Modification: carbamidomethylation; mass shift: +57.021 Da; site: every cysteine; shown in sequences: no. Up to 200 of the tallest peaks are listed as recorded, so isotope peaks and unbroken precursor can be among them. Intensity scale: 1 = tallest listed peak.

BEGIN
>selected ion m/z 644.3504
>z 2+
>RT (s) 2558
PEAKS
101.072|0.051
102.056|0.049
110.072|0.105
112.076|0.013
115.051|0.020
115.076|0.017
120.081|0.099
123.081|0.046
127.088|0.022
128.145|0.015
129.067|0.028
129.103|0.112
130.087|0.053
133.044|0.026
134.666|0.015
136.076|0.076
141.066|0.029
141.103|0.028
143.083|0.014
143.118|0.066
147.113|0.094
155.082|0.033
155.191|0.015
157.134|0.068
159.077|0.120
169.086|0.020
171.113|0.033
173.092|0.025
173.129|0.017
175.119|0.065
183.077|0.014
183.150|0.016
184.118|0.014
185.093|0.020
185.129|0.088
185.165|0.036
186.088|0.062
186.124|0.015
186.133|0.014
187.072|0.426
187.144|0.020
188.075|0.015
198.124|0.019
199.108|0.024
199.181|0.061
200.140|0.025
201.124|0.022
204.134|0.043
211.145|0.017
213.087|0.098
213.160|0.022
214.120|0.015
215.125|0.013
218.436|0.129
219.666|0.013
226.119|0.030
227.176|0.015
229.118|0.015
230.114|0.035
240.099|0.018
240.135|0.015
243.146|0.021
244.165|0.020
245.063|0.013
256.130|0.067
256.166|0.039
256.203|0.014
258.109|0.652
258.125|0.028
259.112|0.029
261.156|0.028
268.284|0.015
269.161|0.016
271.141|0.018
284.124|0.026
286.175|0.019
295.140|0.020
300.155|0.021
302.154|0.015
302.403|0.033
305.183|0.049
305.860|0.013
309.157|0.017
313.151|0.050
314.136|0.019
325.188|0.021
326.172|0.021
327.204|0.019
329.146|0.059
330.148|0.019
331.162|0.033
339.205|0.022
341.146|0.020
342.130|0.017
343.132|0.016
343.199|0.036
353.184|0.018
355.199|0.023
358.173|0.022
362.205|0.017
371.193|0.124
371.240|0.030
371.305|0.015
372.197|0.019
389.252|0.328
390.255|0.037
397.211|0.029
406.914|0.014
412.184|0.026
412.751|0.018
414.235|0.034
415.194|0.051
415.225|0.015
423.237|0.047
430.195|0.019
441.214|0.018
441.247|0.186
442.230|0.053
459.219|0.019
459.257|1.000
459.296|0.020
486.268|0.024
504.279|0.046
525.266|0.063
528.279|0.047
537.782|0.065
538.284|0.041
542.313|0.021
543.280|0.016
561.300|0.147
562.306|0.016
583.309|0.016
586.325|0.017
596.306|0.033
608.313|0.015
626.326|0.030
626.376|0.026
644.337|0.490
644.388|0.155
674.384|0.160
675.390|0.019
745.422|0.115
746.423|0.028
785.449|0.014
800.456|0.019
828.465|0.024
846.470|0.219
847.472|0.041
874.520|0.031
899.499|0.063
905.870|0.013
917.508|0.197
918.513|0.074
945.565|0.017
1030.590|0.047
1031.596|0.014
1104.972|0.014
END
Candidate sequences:
  DAALATALGDK(+114.04)K, probability 99%
Formula: C54H94N16O20 | Calculated mass: 1286.6830 Da | Mass error: +2.5 ppm | Intensity explained: 58% | Taxon: Homo sapiens | Precursor neutral mass: 1286.686 Da
Peak labels:
ion	m/z
y1	147.113
y2	389.252
y3	504.279
y4	561.300
y5	674.384
y6	745.422
y7	846.470
y8	917.508
y8(2+)	459.257
y9	1030.590
b2	187.072
b3	258.109
b4	371.193
b5	442.230
b6	543.280
y1-H2O	129.103
y1-NH3	130.087
y2-H2O	371.240
y3-H2O	486.268
y7-H2O	828.465
y7-NH3(2+)	415.225
y8-H2O	899.499
y10-H2O(2+)	542.313
b3-H2O	240.099
b4-H2O	353.184
b6-H2O	525.266
b7-H2O	596.306
a2	159.077
a3	230.114
a4	343.199
a5	414.235
int AA	143.083
int LG-CO	143.118
int AT-H2O	155.082
int AL-CO	157.134
int LG	171.113
int AT	173.092
int AL	185.129
int AAL	256.166
int LAT	286.175
int AALA	327.204
int DK(+114.04)	358.173
int GDK(+114.04)	415.194
int LGDK(+114.04)	528.279
b2 iso1	188.075
b3 iso1	259.112
b4 iso1	372.197
y2 iso1	390.255
y4 iso1	562.306
y5 iso1	675.390
y6 iso1	746.423
y7 iso1	847.472
y8 iso1	918.513
y9 iso1	1031.596

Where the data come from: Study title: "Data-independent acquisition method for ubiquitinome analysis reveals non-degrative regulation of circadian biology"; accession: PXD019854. The origin of the sample is Homo sapiens. Conditions of this sample: strain: U2OS; material: cells; treatment: MG132 (proteasome inhibitor); dose: 10 µM; time: 4 h; medium: DMEM with 10% fetal bovine serum; extract: diGly (K-ε-GG) antibody enrichment; fraction: pool P1. Protease: trypsin. The instrument was Q Exactive, and the fragmentation method was HCD.